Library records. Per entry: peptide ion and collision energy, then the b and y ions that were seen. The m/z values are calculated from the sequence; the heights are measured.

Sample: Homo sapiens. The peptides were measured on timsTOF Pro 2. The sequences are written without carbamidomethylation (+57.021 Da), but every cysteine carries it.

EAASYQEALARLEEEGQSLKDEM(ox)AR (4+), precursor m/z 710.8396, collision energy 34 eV
[201.09,1000] b2
[272.12,440] b3
[359.16,286] b4
[383.18,366] y6^2+
[439.72,760] y7^2+
[483.24,474] y8^2+
[522.22,206] b5
[522.23,446] y4
[547.27,651] y9^2+
[575.78,749] y10^2+
[595.79,274] b11^2+
[637.26,149] y5
[640.30,674] y11^2+
[650.28,211] b6
[652.34,143] b12^2+
[704.82,651] y12^2+
[716.86,320] b13^2+
[765.36,749] y6
[769.34,337] y13^2+
[779.32,177] b7
[825.89,274] y14^2+
[850.36,160] b8
[878.44,131] y7
[903.94,383] y15^2+
[938.44,263] b17^2+
[939.45,474] y16^2+
[965.47,440] y8
[996.00,560] y17^2+
[1031.52,531] y18^2+
[1093.53,377] y9
[1096.04,292] y19^2+
[1150.55,57] y10
[1160.06,349] b21^2+
[1160.07,497] y20^2+
[1241.60,240] y21^2+
[1279.59,206] y11
[1303.66,149] b12

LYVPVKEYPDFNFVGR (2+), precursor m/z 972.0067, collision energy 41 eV
[277.15,839] b2
[572.34,726] b5
[592.32,403] y5
[700.44,177] b6
[739.39,742] y6
[829.48,661] b7
[854.42,339] y7
[951.47,887] y8
[992.55,1000] b8
[1114.53,468] y9
[1204.62,791] b10
[1243.57,742] y10
[1371.67,548] y11
[1567.79,468] y13

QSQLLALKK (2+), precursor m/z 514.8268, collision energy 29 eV
[275.21,529] y2
[388.29,787] y3
[457.24,361] b4
[459.33,594] y4
[570.32,452] b5
[572.41,484] y5
[641.36,658] b6
[685.50,1000] y6
[813.56,426] y7
[882.54,142] b8
[900.59,368] y8

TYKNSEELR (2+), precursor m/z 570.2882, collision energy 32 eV
[265.12,163] b2
[288.20,75] y2
[417.25,104] y3
[507.26,118] b4
[546.29,224] y4
[594.29,102] b5
[633.32,409] y5
[723.33,86] b6
[747.36,1000] y6
[852.37,106] b7
[875.46,941] y7
[965.46,47] b8
[1038.52,179] y8

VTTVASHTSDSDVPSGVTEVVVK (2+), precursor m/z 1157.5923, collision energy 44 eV
[674.41,526] y6
[999.47,1000] b10
[1014.58,397] y10
[1113.65,321] y11
[1315.71,436] y13
[1618.82,346] y16

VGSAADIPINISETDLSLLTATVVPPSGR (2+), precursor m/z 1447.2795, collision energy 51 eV
[416.23,241] y4
[501.23,167] b6
[513.28,1000] y5
[612.35,454] y6
[614.31,328] b7
[711.41,132] y7
[812.46,63] y8
[824.45,149] b9
[883.50,155] y9
[938.49,259] b10
[984.55,247] y10
[1051.58,207] b11
[1097.63,144] y11
[1267.65,138] b13
[1483.73,57] b15

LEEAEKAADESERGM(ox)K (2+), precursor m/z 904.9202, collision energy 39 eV
[372.18,836] b3
[507.27,885] y4
[572.26,492] b5
[723.35,524] y6
[771.39,328] b7
[842.43,590] b8
[852.39,705] y7
[957.45,672] b9
[1038.45,1000] y9
[1109.49,656] y10
[1173.53,885] b11
[1237.58,574] y11

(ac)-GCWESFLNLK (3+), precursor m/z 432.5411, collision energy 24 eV
[260.20,711] y2
[374.24,1000] y3
[425.74,755] y7^2+
[487.32,833] y4
[634.39,367] y5
[662.22,489] b5
[809.29,456] b6
[1036.42,311] b8